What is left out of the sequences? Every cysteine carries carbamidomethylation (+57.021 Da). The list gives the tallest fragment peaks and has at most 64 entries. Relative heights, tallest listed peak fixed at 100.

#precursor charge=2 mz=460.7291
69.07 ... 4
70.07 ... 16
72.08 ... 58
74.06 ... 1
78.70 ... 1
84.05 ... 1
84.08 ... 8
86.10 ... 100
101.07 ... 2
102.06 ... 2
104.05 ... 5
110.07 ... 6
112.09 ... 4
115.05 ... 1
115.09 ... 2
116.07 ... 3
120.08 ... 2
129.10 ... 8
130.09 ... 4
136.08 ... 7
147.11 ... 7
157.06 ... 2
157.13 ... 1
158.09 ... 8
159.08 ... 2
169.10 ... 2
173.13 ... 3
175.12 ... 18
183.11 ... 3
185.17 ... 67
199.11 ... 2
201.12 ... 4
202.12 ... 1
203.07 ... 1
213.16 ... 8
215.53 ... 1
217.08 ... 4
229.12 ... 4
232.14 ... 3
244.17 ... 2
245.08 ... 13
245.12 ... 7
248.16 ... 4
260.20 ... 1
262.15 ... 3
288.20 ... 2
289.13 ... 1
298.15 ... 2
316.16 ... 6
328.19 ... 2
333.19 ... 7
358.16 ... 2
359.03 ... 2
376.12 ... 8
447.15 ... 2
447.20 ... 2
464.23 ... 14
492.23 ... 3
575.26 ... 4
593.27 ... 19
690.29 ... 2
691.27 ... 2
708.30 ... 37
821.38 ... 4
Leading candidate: VIDEMASR, very strong
Explained intensity: 79%
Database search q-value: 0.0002
Species: Staphylococcus aureus
Assigned peaks:
175.12	y1
262.15	y2
333.19	y3
464.23	y4
593.27	y5
708.30	y6
821.38	y7
213.16	b2
328.19	b3
158.09	y1-17
245.12	y2-17
316.16	y3-17
447.20	y4-17
575.26	y5-18
690.29	y6-18
691.27	y6-17
185.17	a2
159.08	internal AS
201.12	internal ID-28
217.08	internal DE-28
229.12	internal ID
245.08	internal DE
358.16	internal IDE
376.12	internal DEM
447.15	internal DEMA
72.08	immonium V
84.05	immonium E-18
86.10	immonium L/I
102.06	immonium E
104.05	immonium M
112.09	immonium R-17

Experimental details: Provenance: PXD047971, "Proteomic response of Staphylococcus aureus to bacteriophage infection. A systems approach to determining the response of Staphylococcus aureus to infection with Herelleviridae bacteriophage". Species of origin: Staphylococcus aureus. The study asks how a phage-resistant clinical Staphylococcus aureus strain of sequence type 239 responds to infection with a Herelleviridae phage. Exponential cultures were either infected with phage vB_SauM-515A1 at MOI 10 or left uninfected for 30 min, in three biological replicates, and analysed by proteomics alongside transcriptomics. Recorded for this sample: strain: SA191REV (sequence type 239); material: cells; medium: LB. The sample was digested using trypsin. Spectra from Q Exactive HF.